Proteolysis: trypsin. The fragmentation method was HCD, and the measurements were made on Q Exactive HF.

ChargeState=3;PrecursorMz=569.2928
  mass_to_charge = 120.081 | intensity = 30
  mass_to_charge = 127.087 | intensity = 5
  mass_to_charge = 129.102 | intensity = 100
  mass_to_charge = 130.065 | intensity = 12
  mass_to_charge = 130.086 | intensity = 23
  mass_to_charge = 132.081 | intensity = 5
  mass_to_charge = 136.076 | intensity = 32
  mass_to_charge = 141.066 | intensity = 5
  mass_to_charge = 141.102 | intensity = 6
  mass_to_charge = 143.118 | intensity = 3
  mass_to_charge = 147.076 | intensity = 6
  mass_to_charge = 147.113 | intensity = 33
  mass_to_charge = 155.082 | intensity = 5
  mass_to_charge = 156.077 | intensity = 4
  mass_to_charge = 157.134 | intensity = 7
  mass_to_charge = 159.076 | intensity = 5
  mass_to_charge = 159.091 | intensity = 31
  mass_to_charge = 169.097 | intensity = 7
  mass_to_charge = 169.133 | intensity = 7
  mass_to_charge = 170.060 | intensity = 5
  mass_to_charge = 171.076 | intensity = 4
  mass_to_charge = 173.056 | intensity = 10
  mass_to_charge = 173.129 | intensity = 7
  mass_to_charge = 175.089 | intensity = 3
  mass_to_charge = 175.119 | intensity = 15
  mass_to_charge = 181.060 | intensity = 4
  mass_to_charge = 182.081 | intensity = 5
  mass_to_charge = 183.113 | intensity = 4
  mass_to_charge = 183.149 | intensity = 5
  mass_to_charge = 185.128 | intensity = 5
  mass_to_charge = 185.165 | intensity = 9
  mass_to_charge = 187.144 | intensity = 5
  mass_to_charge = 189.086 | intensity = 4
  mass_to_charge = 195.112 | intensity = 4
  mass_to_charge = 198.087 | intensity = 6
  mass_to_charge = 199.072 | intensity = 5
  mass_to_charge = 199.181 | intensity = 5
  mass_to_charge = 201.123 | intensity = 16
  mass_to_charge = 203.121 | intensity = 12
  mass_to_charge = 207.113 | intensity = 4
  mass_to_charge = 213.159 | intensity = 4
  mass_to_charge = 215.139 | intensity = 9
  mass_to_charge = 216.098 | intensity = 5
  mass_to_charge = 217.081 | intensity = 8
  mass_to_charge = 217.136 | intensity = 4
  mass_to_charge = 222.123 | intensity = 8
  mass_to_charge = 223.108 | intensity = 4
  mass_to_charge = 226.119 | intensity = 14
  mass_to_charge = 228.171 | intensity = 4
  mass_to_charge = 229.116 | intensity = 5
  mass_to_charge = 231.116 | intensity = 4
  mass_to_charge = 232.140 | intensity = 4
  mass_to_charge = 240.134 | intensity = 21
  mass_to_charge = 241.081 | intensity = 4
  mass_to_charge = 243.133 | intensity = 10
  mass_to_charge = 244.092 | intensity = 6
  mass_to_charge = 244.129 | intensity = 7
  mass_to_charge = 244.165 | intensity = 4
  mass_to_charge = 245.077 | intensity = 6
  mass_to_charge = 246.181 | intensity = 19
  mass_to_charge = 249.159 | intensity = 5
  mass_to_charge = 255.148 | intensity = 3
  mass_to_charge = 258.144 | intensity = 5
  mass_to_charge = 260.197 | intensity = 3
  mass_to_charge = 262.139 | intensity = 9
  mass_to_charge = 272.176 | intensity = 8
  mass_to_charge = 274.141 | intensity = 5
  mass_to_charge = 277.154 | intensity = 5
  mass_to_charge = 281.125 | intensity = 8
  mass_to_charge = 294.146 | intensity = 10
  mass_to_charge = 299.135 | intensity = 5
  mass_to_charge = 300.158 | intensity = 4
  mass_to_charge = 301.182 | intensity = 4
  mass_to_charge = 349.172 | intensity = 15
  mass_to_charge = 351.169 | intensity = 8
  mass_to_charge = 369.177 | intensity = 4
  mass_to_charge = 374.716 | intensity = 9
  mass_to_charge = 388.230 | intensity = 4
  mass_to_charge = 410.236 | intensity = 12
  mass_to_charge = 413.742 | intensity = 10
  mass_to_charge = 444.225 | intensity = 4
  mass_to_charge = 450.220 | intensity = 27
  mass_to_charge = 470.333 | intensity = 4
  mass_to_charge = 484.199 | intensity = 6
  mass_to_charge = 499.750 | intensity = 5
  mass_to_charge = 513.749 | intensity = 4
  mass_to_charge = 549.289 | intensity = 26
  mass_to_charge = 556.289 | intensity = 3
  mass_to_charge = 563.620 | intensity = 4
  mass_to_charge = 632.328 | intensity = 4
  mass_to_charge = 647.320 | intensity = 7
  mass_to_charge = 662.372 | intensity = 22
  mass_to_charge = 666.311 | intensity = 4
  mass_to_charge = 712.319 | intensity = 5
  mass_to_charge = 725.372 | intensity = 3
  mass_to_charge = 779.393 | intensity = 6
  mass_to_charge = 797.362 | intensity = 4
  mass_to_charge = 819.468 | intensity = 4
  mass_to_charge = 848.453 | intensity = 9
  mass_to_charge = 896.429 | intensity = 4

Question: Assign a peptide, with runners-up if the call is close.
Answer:
1. EKEDLDKWIVTSDK: very high

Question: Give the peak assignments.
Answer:
y1-H2O 129.102
y1-NH3 130.086
y1 147.113
imm W 159.091
y3 2+ 175.089
b2-H2O 240.134
y2-H2O 244.129
b2 258.144
y2 262.139
y3 349.172
b3-H2O 369.177
y4 450.220
b4-H2O 484.199
b8-H2O 2+ 513.749
y5 549.289
precursor-NH3 3+ 563.620
y6 662.372
b6-H2O 712.319
y7 848.453